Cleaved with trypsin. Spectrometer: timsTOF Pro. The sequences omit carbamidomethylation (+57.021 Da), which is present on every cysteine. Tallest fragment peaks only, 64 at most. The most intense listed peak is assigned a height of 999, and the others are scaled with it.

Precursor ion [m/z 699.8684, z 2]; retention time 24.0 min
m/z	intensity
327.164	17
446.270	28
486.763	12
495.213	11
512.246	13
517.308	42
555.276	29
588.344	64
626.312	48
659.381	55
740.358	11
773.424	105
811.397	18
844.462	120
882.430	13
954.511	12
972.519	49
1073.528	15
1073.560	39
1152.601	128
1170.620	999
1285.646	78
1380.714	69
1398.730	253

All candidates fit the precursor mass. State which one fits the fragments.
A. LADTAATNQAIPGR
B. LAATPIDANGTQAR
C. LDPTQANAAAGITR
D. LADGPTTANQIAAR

Option C, LDPTQANAAAGITR.

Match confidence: confident
Identified fragments: 327.164 internal PTQ, 446.270 y4, 486.763 y10++, 512.246 internal PTQAN, 517.308 y5, 555.276 b5, 588.344 y6, 626.312 b6, 659.381 y7, 740.358 b7, 773.424 y8, 811.397 b8, 844.462 y9, 882.430 b9, 954.511 y10-H2O, 972.519 y10, 1073.560 y11, 1152.601 y12-H2O, 1170.620 y12, 1285.646 y13, 1398.730 p